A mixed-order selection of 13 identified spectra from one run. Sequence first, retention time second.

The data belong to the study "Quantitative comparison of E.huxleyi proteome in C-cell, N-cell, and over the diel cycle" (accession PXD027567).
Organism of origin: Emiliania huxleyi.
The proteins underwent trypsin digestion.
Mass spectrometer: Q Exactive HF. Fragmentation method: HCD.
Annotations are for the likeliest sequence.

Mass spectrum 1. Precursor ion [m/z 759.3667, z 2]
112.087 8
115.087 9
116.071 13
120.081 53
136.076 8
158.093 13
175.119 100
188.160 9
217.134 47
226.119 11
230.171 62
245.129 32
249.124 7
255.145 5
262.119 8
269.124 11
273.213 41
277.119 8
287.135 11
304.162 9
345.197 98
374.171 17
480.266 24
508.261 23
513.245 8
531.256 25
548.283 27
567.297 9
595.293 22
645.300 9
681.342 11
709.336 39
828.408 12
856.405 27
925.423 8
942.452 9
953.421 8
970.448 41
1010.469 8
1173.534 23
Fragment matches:
- 112.087: immonium R-NH3
- 120.081: immonium F
- 136.076: immonium Y
- 158.093: y1-NH3
- 175.119: y1
- 217.134: internal PF-CO
- 230.171: intact tag
- 245.129: internal PF
- 249.124: internal FE-CO
- 262.119: internal NF
- 277.119: internal FE
- 287.135: y2-NH3
- 304.162: y2
- 345.197: b1
- 374.171: internal PFE
- 480.266: a2
- 508.261: b2
- 531.256: y4-NH3
- 548.283: y4
- 567.297: a3
- 595.293: b3
- 645.300: y5-NH3
- 681.342: a4
- 709.336: b4
- 828.408: a5
- 856.405: b5
- 942.452: a6
- 953.421: b6-NH3
- 970.448: b6
- 1010.469: y8
- 1173.534: y9
Suggested sequence: [TMT6plex]-DYSNFNPFER
Confidence in the match: near certain
Alternatives: -
Retention time: 149.6 min

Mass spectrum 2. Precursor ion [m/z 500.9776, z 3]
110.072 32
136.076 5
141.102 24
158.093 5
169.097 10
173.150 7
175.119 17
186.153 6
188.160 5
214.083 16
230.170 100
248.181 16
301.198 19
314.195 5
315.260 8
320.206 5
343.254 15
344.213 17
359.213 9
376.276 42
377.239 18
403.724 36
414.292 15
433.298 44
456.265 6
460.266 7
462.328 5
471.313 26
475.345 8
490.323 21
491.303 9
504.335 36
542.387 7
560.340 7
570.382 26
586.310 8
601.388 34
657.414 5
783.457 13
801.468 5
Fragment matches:
- 141.102: internal PA-CO
- 169.097: internal PA
- 230.170: intact tag
- 301.198: y4^2
- 315.260: a1
- 343.254: b1
- 376.276: y1
- 414.292: b2
- 433.298: y2
- 471.313: b3
- 504.335: y3
- 542.387: a4
- 570.382: b4
- 601.388: y4
- 657.414: b5
- 783.457: b7-H2O
- 801.468: b7
Suggested sequence: [TMT6plex]-IAGVSGSVPAGK[TMT6plex]
Confidence in the match: near certain
Alternatives: -
Retention time: 98.9 min

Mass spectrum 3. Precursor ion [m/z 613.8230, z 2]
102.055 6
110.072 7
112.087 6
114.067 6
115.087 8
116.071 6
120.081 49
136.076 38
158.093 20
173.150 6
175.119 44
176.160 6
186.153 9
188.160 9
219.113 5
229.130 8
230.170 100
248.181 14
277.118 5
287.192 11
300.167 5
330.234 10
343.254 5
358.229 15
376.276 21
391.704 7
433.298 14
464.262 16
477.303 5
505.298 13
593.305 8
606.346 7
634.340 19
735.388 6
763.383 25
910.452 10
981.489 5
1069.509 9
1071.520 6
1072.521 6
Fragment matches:
- 102.055: immonium E
- 112.087: immonium R-NH3
- 120.081: immonium F
- 158.093: y1-NH3
- 175.119: y1
- 219.113: internal AF
- 229.130: y2-NH3
- 230.170: intact tag
- 277.118: internal FE
- 287.192: b1
- 300.167: y3-NH3
- 330.234: a2
- 358.229: b2
- 464.262: y4
- 477.303: a3
- 505.298: b3
- 593.305: y5
- 606.346: a4
- 634.340: b4
- 735.388: a5
- 763.383: b5
- 910.452: b6
- 981.489: b7
Suggested sequence: [TMT6plex]-GAFEEFAAR
Confidence in the match: near certain
Alternatives: -
Retention time: 101.9 min

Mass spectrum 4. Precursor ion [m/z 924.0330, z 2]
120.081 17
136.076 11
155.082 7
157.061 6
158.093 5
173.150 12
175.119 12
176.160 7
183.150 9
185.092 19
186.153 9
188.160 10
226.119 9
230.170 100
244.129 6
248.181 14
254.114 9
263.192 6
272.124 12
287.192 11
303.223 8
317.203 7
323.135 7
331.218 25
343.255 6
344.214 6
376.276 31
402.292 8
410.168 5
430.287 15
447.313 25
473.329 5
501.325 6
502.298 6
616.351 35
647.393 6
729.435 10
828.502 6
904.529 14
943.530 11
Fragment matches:
- 230.170: intact tag
- 272.124: internal VDG
- 303.223: a1
- 331.218: b1
- 376.276: y1
- 402.292: a2
- 430.287: b2
- 447.313: y2
- 473.329: a3
- 501.325: b3
- 616.351: b4
- 647.393: y4
- 729.435: b5
- 828.502: b6
- 904.529: y7
- 943.530: b7
Suggested sequence: [TMT6plex]-TVADLVDGLSAEAK[TMT6plex]
Confidence in the match: near certain
Alternatives: -
Retention time: 201.5 min

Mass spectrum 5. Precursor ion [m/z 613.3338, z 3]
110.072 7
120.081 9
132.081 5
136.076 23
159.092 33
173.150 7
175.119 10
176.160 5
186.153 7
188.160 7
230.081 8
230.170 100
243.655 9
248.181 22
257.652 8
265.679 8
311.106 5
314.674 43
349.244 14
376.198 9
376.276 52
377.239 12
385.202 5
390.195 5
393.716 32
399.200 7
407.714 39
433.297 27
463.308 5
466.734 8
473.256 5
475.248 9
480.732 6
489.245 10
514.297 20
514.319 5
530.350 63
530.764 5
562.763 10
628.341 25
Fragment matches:
- 110.072: immonium H
- 120.081: immonium F
- 136.076: immonium Y
- 159.092: immonium W
- 230.170: intact tag
- 257.652: b2^2
- 265.679: y3^2
- 311.106: internal YM[Oxidation]
- 314.674: b3^2
- 349.244: a1
- 376.276: y1
- 377.239: b1
- 399.200: b4-NH3^2
- 407.714: b4^2
- 433.297: y2
- 480.732: b5-NH3^2
- 489.245: b5^2
- 514.297: b2
- 530.350: y3
- 562.763: b6^2
- 628.341: b3
Suggested sequence: [TMT6plex]-FHNWYM[Oxidation]ALPGK[TMT6plex]
Confidence in the match: near certain
Alternatives: -
Retention time: 148.8 min

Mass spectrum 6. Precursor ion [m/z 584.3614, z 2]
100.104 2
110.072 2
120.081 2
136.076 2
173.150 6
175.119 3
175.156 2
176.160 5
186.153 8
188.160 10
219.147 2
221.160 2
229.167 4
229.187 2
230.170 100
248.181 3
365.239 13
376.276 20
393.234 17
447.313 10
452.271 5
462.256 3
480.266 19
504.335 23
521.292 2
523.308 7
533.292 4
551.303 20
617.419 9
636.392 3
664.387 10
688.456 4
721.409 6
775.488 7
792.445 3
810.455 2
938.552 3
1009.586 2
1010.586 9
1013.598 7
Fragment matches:
- 136.076: immonium Y
- 230.170: intact tag
- 365.239: a1
- 376.276: y1
- 393.234: b1
- 447.313: y2
- 452.271: a2
- 462.256: b2-H2O
- 480.266: b2
- 504.335: y3
- 523.308: a3
- 533.292: b3-H2O
- 551.303: b3
- 617.419: y4
- 636.392: a4
- 664.387: b4
- 688.456: y5
- 721.409: b5
- 775.488: y6
- 792.445: b6
Suggested sequence: [TMT6plex]-YSALGAK[TMT6plex]
Confidence in the match: near certain
Alternatives: -
Retention time: 68.0 min

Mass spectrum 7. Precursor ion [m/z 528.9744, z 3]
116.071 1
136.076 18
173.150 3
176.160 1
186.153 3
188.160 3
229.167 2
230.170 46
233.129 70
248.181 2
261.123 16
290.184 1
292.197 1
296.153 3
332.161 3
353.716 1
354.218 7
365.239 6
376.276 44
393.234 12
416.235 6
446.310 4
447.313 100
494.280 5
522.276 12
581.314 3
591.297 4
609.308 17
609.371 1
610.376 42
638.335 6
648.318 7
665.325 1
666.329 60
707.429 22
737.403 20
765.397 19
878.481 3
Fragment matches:
- 136.076: immonium Y
- 230.170: intact tag
- 233.129: internal PY-CO
- 261.123: internal PY
- 332.161: internal PYA
- 354.218: y4^2
- 365.239: a1
- 376.276: y1
- 393.234: b1
- 447.313: y2
- 494.280: a2
- 522.276: b2
- 581.314: a3
- 591.297: b3-H2O
- 609.308: b3
- 610.376: y3
- 638.335: a4
- 648.318: b4-H2O
- 666.329: b4
- 707.429: y4
- 737.403: a5
- 765.397: b5
- 878.481: b6
Suggested sequence: [TMT6plex]-YESGVIPYAK[TMT6plex]
Confidence in the match: near certain
Alternatives: -
Retention time: 127.7 min

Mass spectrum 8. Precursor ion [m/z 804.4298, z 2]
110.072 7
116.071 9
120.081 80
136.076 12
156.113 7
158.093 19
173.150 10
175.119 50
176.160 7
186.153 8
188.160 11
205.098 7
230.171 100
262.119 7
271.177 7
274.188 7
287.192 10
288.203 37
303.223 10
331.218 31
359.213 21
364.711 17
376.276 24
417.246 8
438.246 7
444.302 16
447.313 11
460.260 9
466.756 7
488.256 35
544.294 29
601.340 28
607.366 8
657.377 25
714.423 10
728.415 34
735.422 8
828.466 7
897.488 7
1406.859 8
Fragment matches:
- 120.081: immonium F
- 158.093: y1-NH3
- 175.119: y1
- 230.171: intact tag
- 271.177: y2-NH3
- 288.203: y2
- 331.218: a1
- 359.213: b1
- 417.246: y3
- 460.260: a2
- 488.256: b2
- 601.340: b3
- 714.423: b4
- 828.466: b5
- 897.488: b6-H2O
Suggested sequence: [TMT6plex]-EELINSFEELR
Confidence in the match: near certain
Alternatives: -
Retention time: 184.6 min

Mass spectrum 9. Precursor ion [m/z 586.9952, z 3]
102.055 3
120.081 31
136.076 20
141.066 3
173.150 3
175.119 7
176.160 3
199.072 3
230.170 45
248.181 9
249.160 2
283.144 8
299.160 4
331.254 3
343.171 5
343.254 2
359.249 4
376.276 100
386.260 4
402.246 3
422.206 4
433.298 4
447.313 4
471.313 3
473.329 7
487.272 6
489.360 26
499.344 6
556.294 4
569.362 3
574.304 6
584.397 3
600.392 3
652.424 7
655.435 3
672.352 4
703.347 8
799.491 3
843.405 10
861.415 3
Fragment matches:
- 102.055: immonium E
- 120.081: immonium F
- 136.076: immonium Y
- 230.170: intact tag
- 359.249: y1-NH3
- 376.276: y1
- 487.272: b3
- 489.360: y2
- 556.294: b4-H2O
- 574.304: b4
- 652.424: y3
- 703.347: b5
- 799.491: y4
- 843.405: b7-H2O
- 861.415: b7
Suggested sequence: [TMT6plex]-EGASEASVFYLK[TMT6plex]
Confidence in the match: near certain
Alternatives: -
Retention time: 159.5 min

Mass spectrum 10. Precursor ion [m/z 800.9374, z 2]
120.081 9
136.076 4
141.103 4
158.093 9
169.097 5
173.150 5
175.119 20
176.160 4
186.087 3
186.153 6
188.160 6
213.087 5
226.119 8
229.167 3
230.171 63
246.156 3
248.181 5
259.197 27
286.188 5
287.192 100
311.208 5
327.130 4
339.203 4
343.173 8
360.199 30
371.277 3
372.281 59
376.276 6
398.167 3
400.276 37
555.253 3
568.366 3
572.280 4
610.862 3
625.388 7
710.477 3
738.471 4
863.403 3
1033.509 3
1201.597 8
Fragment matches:
- 120.081: immonium F
- 141.103: internal PA-CO
- 158.093: y1-NH3
- 169.097: internal PA
- 175.119: y1
- 186.087: internal NA
- 213.087: internal PD
- 226.119: internal PAG
- 230.171: intact tag
- 246.156: y2
- 259.197: a1
- 287.192: b1
- 327.130: internal PDN
- 339.203: internal IPAG
- 343.173: y3-NH3
- 360.199: y3
- 372.281: a2
- 398.167: internal PDNA
- 400.276: b2
- 555.253: y5-NH3
- 568.366: b4
- 572.280: y5
- 625.388: b5
- 710.477: a6
- 738.471: b6
- 863.403: y8
- 1033.509: y10
- 1201.597: y12
Suggested sequence: [TMT6plex]-GIPAGLFGSPDNAR
Confidence in the match: near certain
Alternatives: -
Retention time: 152.7 min

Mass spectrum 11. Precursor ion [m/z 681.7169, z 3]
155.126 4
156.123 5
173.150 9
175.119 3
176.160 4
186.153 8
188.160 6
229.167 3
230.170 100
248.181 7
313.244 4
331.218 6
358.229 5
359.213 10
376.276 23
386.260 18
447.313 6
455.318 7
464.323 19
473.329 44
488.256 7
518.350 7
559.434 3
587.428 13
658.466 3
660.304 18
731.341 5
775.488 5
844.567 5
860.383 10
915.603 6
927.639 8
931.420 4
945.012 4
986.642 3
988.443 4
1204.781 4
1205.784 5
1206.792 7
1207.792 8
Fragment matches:
- 230.170: intact tag
- 331.218: a1
- 359.213: b1
- 376.276: y1
- 455.318: y2-H2O
- 464.323: y4^2
- 473.329: y2
- 488.256: b2
- 660.304: b4
- 731.341: b5
- 860.383: b6
- 927.639: y4
- 931.420: b7
- 988.443: b8
Suggested sequence: [TMT6plex]-EEGDAEAGQPK[TMT6plex]PK[TMT6plex]
Confidence in the match: near certain
Alternatives: -
Retention time: 31.1 min

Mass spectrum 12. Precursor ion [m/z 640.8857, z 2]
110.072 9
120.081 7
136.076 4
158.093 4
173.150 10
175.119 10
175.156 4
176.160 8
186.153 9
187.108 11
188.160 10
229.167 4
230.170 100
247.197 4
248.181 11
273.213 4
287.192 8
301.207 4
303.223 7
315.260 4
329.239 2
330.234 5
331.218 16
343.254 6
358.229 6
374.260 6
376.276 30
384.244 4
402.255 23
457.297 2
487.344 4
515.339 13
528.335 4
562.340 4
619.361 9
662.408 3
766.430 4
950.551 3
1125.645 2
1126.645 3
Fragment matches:
- 120.081: immonium F
- 230.170: intact tag
- 303.223: a1
- 331.218: b1
- 374.260: a2
- 376.276: y1
- 384.244: b2-H2O
- 402.255: b2
- 487.344: a3
- 515.339: b3
- 562.340: y3
- 619.361: y4
- 662.408: b4
- 766.430: y5
- 950.551: y7
Suggested sequence: [TMT6plex]-TALFGGEK[TMT6plex]
Confidence in the match: near certain
Alternatives: -
Retention time: 103.8 min

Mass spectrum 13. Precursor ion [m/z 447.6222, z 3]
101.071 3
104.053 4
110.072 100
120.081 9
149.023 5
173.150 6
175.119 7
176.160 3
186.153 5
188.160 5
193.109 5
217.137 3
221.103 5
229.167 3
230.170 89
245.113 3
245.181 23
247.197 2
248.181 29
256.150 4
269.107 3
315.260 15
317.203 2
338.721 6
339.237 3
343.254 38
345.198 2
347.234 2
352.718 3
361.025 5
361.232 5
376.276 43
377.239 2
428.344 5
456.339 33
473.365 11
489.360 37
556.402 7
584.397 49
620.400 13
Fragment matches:
- 101.071: immonium Q
- 104.053: immonium M
- 110.072: immonium H
- 230.170: intact tag
- 245.181: y2^2
- 269.107: internal HM
- 315.260: a1
- 343.254: b1
- 352.718: b4-NH3^2
- 361.232: b4^2
- 376.276: y1
- 428.344: a2
- 456.339: b2
- 489.360: y2
- 556.402: a3
- 584.397: b3
- 620.400: y3
Suggested sequence: [TMT6plex]-IIQHMLK[TMT6plex]
Confidence in the match: near certain
Alternatives: -
Retention time: 107.0 min